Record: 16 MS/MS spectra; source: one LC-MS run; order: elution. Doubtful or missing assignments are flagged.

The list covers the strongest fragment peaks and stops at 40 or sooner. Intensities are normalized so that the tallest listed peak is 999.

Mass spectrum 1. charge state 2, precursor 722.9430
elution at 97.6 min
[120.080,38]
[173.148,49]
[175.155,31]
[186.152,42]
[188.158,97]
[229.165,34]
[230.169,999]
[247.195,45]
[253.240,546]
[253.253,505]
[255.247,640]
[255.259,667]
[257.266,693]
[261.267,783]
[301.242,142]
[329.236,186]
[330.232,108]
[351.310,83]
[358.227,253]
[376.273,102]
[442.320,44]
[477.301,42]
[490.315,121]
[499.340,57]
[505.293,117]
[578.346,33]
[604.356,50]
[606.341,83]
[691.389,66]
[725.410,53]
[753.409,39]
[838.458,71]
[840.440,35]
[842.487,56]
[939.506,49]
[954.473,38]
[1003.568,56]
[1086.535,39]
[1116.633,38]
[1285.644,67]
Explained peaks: {"376.273": "y1 +K[TMT6plex]", "490.315": "y3 +GG", "1003.568": "y9", "329.236": "b1 +[TMT6plex]-V", "442.320": "b2 +I", "499.340": "b3 +G", "842.487": "b7", "301.242": "a1", "230.169": "intact tag"}
Leading candidate: [TMT6plex]-VIGATGNIGGK[TMT6plex]
Probability correct: 0.90
Probably co-isolated: [TMT6plex]-QFTFSNNK[TMT6plex], 2+, precursor 722.40. Ions: b2 505.293, y3 604.356, b3 606.341, y4 691.389, b4 753.409, y5 838.458, b5 840.440, y6 939.506

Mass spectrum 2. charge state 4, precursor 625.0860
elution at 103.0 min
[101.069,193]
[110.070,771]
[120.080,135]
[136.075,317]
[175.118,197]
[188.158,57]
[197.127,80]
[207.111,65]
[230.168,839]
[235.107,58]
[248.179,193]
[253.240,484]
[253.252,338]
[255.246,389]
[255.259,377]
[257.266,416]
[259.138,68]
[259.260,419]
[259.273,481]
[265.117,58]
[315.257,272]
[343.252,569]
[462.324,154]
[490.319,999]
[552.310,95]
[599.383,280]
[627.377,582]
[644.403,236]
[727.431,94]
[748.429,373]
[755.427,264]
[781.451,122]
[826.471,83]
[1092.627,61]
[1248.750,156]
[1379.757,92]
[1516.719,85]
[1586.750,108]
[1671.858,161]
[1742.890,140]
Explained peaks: {"175.118": "y1 +R", "552.310": "y4 +LYT", "748.429": "y6 +PV", "1379.757": "y9 +NC[Carbamidomethyl]K[TMT6plex]", "1671.858": "y11 +YE", "1742.890": "y12 +A", "343.252": "b1 +[TMT6plex]-I", "490.319": "b2 +F", "627.377": "b3 +H", "755.427": "b4 +Q", "826.471": "b5 +A", "259.138": "y2-17", "315.257": "a1", "462.324": "a2", "599.383": "a3", "197.127": "internal-PV", "207.111": "internal-AY-28", "235.107": "internal-AY", "265.117": "internal-YT", "101.069": "immonium Q", "110.070": "immonium H", "120.080": "immonium F", "136.075": "immonium Y", "230.168": "intact tag"}
Leading candidate: [TMT6plex]-IFHQAYENC[Carbamidomethyl]K[TMT6plex]PVLYTR
Probability correct: 0.99

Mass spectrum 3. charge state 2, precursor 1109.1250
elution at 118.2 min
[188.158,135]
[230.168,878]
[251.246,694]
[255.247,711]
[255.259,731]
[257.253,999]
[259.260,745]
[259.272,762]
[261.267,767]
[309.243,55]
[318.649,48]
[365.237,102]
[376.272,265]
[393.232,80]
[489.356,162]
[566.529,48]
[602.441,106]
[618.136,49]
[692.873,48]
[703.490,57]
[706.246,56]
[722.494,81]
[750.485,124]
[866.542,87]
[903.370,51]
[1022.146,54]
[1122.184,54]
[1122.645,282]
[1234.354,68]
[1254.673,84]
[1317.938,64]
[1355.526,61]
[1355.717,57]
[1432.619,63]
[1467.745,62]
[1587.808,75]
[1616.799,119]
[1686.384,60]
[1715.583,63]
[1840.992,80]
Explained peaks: {"376.272": "y1 +K[TMT6plex]", "489.356": "y2 +I", "602.441": "y3 +I", "703.490": "y4 +T", "393.232": "b1 +[TMT6plex]-Y", "750.485": "b2 +K[TMT6plex]", "1122.645": "b6", "365.237": "a1", "722.494": "a2", "230.168": "intact tag"}
Leading candidate: [TMT6plex]-YK[TMT6plex]GSIDC[Carbamidomethyl]TMTIIK[TMT6plex]
Probability correct: 0.90

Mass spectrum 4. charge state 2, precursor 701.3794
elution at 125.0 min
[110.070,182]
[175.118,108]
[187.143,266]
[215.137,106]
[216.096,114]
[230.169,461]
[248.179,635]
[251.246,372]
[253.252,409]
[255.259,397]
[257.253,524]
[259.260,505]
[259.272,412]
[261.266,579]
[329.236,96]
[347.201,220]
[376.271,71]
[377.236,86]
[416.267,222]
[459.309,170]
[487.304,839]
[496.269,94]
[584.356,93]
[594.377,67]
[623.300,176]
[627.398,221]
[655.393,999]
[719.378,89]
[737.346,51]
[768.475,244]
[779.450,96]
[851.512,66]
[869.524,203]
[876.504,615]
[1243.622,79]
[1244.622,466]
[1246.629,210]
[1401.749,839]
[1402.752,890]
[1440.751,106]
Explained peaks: {"376.271": "y1 +K[TMT6plex]", "594.377": "y3 +FA", "779.450": "y5 +NA", "377.236": "b1 +[TMT6plex]-F", "623.300": "b3 +MD", "737.346": "b4 +N", "1401.749": "p", "230.169": "intact tag", "1402.752": "p M+1"}
Leading candidate: [TMT6plex]-FMDNAFAK[TMT6plex]
Probability correct: 0.90

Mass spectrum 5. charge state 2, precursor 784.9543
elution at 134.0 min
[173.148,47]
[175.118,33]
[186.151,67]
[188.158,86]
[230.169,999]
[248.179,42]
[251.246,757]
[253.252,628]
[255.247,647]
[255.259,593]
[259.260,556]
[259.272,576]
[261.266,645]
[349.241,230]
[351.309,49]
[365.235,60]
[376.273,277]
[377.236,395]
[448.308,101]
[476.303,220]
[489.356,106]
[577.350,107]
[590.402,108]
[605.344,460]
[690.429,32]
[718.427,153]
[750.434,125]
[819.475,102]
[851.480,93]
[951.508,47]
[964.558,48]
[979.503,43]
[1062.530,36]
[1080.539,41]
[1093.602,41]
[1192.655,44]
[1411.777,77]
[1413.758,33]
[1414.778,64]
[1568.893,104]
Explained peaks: {"376.273": "y1 +K[TMT6plex]", "489.356": "y2 +I", "590.402": "y3 +T", "750.434": "y4 +C[Carbamidomethyl]", "851.480": "y5 +T", "964.558": "y6 +L", "1093.602": "y7 +E", "377.236": "b1 +[TMT6plex]-F", "476.303": "b2 +V", "605.344": "b3 +E", "718.427": "b4 +L", "819.475": "b5 +T", "979.503": "b6 +C[Carbamidomethyl]", "349.241": "a1", "448.308": "a2", "577.350": "a3", "690.429": "a4", "951.508": "a6", "1568.893": "p", "230.169": "intact tag"}
Leading candidate: [TMT6plex]-FVELTC[Carbamidomethyl]TIK[TMT6plex]
Probability correct: 0.99

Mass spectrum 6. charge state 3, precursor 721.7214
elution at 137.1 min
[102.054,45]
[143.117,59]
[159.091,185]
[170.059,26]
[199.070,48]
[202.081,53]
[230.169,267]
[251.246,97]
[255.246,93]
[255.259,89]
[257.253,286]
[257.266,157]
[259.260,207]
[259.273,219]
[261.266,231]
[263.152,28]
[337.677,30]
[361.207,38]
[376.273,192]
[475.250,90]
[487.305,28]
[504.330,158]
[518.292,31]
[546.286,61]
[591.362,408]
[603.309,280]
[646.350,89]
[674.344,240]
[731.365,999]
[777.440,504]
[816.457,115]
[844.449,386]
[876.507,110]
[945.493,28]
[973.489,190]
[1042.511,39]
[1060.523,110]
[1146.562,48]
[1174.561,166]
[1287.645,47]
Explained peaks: {"376.273": "y1 +K[TMT6plex]", "504.330": "y2 +Q", "591.362": "y3 +S", "777.440": "y4 +W", "876.507": "y5 +V", "361.207": "b1 +[TMT6plex]-M", "475.250": "b2 +N", "546.286": "b3 +A", "603.309": "b4 +G", "674.344": "b5 +A", "731.365": "b6 +G", "844.449": "b7 +L", "973.489": "b8 +E", "1060.523": "b9 +S", "1174.561": "b10 +N", "1287.645": "b11 +L", "487.305": "y2-17", "1042.511": "b9-18", "518.292": "a3", "646.350": "a5", "816.457": "a7", "945.493": "a8", "1146.562": "a10", "202.081": "internal-SN", "102.054": "immonium E", "159.091": "immonium W", "230.169": "intact tag"}
Leading candidate: [TMT6plex]-MNAGAGLESNLVWSQK[TMT6plex]
Probability correct: 0.99

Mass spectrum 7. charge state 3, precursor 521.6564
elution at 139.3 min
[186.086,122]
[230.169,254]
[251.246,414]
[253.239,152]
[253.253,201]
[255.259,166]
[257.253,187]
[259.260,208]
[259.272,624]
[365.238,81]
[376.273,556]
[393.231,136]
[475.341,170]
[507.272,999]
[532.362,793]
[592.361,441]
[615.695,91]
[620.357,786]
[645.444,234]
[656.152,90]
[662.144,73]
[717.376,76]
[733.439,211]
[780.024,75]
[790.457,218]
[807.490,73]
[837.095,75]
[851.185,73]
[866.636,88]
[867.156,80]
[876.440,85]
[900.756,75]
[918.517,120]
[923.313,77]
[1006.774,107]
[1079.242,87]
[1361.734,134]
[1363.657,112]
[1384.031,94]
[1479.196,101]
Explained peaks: {"376.273": "y1 +K[TMT6plex]", "475.341": "y2 +V", "532.362": "y3 +G", "645.444": "y4 +L", "393.231": "b1 +[TMT6plex]-Y", "507.272": "b2 +N", "620.357": "b3 +L", "733.439": "b4 +I", "790.457": "b5 +G", "918.517": "b6 +Q", "365.238": "a1", "592.361": "a3", "186.086": "internal-GQ", "230.169": "intact tag"}
Leading candidate: [TMT6plex]-YNLIGQLGVK[TMT6plex]
Probability correct: 0.99

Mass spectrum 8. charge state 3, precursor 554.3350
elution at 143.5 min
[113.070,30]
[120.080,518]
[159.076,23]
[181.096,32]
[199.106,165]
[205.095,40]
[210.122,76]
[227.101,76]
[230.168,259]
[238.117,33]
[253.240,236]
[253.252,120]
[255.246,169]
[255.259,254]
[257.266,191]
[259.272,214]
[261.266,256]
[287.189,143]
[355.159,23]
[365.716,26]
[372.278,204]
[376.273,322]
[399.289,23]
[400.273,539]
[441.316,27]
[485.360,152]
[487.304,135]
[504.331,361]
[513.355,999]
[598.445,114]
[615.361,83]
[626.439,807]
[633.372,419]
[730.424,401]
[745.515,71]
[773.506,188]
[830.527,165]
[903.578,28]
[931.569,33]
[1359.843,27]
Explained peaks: {"376.273": "y1 +K[TMT6plex]", "504.331": "y2 +Q", "633.372": "y3 +E", "730.424": "y4 +P", "365.716": "y4^2", "287.189": "b1 +[TMT6plex]-G", "400.273": "b2 +I", "513.355": "b3 +L", "626.439": "b4 +L", "773.506": "b5 +F", "830.527": "b6 +G", "931.569": "b7 +T", "487.304": "y2-17", "615.361": "y3-18", "372.278": "a2", "485.360": "a3", "598.445": "a4", "745.515": "a5", "903.578": "a7", "159.076": "internal-GT", "181.096": "internal-TP-18", "199.106": "internal-TP", "205.095": "internal-FG", "227.101": "internal-PE", "355.159": "internal-PEQ", "120.080": "immonium F", "230.168": "intact tag"}
Leading candidate: [TMT6plex]-GILLFGTPEQK[TMT6plex]
Probability correct: 0.99

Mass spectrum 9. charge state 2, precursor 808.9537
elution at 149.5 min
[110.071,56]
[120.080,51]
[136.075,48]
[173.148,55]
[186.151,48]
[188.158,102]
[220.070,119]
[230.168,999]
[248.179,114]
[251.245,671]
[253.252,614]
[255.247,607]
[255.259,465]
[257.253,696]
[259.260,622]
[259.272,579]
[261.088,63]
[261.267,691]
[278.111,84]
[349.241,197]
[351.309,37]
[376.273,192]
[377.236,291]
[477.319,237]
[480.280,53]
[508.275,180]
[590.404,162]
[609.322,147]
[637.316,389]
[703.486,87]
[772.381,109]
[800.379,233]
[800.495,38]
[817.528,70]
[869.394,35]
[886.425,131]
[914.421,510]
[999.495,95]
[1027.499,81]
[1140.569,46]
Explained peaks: {"376.273": "y1 +K[TMT6plex]", "477.319": "y2 +T", "590.404": "y3 +L", "703.486": "y4 +I", "817.528": "y5 +N", "377.236": "b1 +[TMT6plex]-F", "508.275": "b2 +M", "637.316": "b3 +E", "800.379": "b4 +Y", "914.421": "b5 +N", "1027.499": "b6 +I", "800.495": "y5-17", "349.241": "a1", "480.280": "a2", "609.322": "a3", "772.381": "a4", "886.425": "a5", "120.080": "immonium F", "136.075": "immonium Y", "230.168": "intact tag"}
Leading candidate: [TMT6plex]-FMEYNILTK[TMT6plex]
Probability correct: 0.99

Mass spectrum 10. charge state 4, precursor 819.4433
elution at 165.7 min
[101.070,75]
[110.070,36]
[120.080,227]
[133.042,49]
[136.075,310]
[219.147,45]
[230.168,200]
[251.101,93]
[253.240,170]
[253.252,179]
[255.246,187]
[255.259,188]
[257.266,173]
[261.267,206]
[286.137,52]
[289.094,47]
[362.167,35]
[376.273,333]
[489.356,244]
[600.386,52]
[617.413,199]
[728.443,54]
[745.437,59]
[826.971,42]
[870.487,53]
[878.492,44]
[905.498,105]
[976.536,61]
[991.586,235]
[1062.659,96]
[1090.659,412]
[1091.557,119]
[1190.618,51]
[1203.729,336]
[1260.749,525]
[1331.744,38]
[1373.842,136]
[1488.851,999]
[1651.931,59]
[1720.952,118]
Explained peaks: {"376.273": "y1 +K[TMT6plex]", "489.356": "y2 +L", "617.413": "y3 +Q", "905.498": "y5 +C[Carbamidomethyl]Q", "976.536": "y6 +A", "1091.557": "y7 +D", "1190.618": "y8 +V", "991.586": "b4", "1090.659": "b5 +V", "1203.729": "b6 +I", "1260.749": "b7 +G", "1373.842": "b8 +I", "1651.931": "b10 +DY", "600.386": "y3-17", "728.443": "y4-17", "1720.952": "b11-18", "1062.659": "a5", "251.101": "internal-YS", "286.137": "internal-GID", "289.094": "internal-C[Carbamidomethyl]Q", "362.167": "internal-FVD", "101.070": "immonium Q", "120.080": "immonium F", "133.042": "immonium C(cam)", "136.075": "immonium Y", "230.168": "intact tag"}
Leading candidate: [TMT6plex]-K[TMT6plex]FQEVIGIDYSQAFVDAC[Carbamidomethyl]QQLK[TMT6plex]
Probability correct: 0.99

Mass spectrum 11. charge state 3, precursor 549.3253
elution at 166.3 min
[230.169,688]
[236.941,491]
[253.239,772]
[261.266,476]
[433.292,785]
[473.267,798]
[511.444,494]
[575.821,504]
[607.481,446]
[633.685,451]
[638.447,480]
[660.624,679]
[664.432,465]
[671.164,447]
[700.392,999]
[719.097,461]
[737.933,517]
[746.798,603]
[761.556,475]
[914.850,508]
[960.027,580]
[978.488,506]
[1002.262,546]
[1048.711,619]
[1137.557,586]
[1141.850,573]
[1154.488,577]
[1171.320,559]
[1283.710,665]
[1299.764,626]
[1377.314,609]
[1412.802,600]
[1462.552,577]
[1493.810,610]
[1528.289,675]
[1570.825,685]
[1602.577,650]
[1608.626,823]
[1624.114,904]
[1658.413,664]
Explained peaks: {"433.292": "y2 +GK[TMT6plex]", "473.267": "b2 +[TMT6plex]-GW", "700.392": "b4 +IN", "230.169": "intact tag"}
Leading candidate: [TMT6plex]-GWINAIESLGK[TMT6plex]
Probability correct: 0.90

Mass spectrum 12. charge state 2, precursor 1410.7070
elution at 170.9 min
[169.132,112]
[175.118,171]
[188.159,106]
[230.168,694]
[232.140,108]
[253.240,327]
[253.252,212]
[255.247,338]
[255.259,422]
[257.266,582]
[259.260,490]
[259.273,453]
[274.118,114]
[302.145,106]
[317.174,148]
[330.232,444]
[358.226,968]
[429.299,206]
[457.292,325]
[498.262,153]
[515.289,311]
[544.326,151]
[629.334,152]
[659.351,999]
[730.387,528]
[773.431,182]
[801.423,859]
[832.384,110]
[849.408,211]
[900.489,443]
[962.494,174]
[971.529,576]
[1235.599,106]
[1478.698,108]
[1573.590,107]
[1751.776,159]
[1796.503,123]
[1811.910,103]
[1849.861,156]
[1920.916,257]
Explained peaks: {"175.118": "y1 +R", "232.140": "y2 +G", "515.289": "y5 +PVS", "629.334": "y6 +N", "849.408": "y8 +GY", "962.494": "y9 +L", "1235.599": "y11 +SW", "1478.698": "y13 +GW", "1849.861": "y17", "1920.916": "y18 +A", "358.226": "b1 +[TMT6plex]-Q", "457.292": "b2 +V", "544.326": "b3 +S", "659.351": "b4 +D", "730.387": "b5 +A", "801.423": "b6 +A", "900.489": "b7 +V", "971.529": "b8 +A", "302.145": "y3-17", "498.262": "y5-17", "832.384": "y8-17", "330.232": "a1", "429.299": "a2", "773.431": "a6", "274.118": "internal-WS", "230.168": "intact tag"}
Leading candidate: [TMT6plex]-QVSDAAVAVQGSGWSWLGYNPVSGR
Probability correct: 0.99

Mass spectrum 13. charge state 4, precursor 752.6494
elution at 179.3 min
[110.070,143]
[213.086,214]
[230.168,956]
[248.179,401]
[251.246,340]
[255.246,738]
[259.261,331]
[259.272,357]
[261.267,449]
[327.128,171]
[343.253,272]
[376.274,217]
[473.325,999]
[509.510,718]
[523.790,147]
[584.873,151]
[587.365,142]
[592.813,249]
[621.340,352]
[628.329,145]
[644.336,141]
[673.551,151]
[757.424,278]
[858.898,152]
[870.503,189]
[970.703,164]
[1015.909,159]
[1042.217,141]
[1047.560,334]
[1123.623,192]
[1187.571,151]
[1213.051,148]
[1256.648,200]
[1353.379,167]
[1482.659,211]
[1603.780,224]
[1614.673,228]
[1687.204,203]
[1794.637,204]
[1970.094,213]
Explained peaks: {"376.274": "y1 +K[TMT6plex]", "473.325": "y2 +P", "587.365": "y3 +N", "343.253": "b1 +[TMT6plex]-I", "621.340": "b3 +YD", "1047.560": "b8", "592.813": "b9^2 +H", "628.329": "b10^2 +A", "110.070": "immonium H", "230.168": "intact tag"}
Leading candidate: [TMT6plex]-IYDIQAGGHAYTSVTDLLAAMNPK[TMT6plex]
Probability correct: 0.90

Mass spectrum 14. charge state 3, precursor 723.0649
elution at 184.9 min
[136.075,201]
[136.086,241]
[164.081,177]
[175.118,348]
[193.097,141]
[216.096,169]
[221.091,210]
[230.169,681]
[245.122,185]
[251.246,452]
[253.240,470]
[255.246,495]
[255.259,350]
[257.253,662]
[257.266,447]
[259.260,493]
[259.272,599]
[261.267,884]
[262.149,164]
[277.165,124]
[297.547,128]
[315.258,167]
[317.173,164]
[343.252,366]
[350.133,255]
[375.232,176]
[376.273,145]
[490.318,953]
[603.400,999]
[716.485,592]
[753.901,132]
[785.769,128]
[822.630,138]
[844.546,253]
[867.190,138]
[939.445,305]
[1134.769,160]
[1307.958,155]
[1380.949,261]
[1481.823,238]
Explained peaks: {"175.118": "y1 +R", "262.149": "y2 +S", "375.232": "y3 +L", "939.445": "y8", "343.252": "b1 +[TMT6plex]-L", "490.318": "b2 +F", "603.400": "b3 +L", "716.485": "b4 +L", "844.546": "b5 +Q", "245.122": "y2-17", "315.258": "a1", "350.133": "internal-GYE", "136.075": "immonium Y", "230.169": "intact tag"}
Leading candidate: [TMT6plex]-LFLLQVDGLSQGYELSR
Probability correct: 0.99

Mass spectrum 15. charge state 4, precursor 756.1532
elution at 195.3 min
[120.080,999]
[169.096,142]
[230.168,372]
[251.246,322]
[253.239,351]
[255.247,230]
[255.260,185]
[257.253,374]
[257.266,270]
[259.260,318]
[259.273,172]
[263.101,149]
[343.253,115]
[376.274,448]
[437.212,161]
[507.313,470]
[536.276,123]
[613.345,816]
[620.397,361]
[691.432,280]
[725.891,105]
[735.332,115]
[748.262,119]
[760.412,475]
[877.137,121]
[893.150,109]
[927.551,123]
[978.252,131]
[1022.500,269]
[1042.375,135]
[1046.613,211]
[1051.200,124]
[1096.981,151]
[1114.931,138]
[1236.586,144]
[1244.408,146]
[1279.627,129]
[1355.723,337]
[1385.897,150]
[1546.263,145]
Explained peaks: {"376.274": "y1 +K[TMT6plex]", "507.313": "y2 +M", "620.397": "y3 +L", "691.432": "y4 +A", "1046.613": "y7 +INQ", "613.345": "b5", "760.412": "b6 +F", "1022.500": "b8 +FD", "1236.586": "b10 +VD", "169.096": "internal-AP", "263.101": "internal-FD", "120.080": "immonium F", "230.168": "intact tag"}
Leading candidate: [TMT6plex]-GSAPAFFDVDPAQGTVSVINQALMK[TMT6plex]
Probability correct: 0.90

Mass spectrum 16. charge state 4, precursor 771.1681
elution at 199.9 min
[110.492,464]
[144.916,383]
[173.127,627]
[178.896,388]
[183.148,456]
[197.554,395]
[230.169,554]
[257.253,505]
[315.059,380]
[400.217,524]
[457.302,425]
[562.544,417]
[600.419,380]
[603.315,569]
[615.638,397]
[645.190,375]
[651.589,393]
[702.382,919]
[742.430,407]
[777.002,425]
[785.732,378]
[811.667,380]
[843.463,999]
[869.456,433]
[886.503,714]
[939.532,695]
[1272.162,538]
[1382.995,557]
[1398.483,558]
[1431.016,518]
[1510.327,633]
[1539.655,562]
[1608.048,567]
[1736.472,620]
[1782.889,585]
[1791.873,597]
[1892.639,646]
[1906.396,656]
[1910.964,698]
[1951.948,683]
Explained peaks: {"603.315": "y6", "702.382": "y7 +V", "886.503": "y9 +AL", "843.463": "b6", "230.169": "intact tag"}
Leading candidate: [TMT6plex]-LDNGLTVASLENNSPISQIALVVNAGSR
Probability correct: 0.60

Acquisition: Species: Mytilus galloprovincialis. Experimental condition: material: oocytes; multiplexed conditions: seawater control, DMSO 1.5 M, ethylene glycol 1.5 M, each cryoprotectant with flash freezing or monitored slow freezing; fraction: 7. The protein sample was treated with trypsin for digestion. The mass spectrometer was LTQ Orbitrap Elite.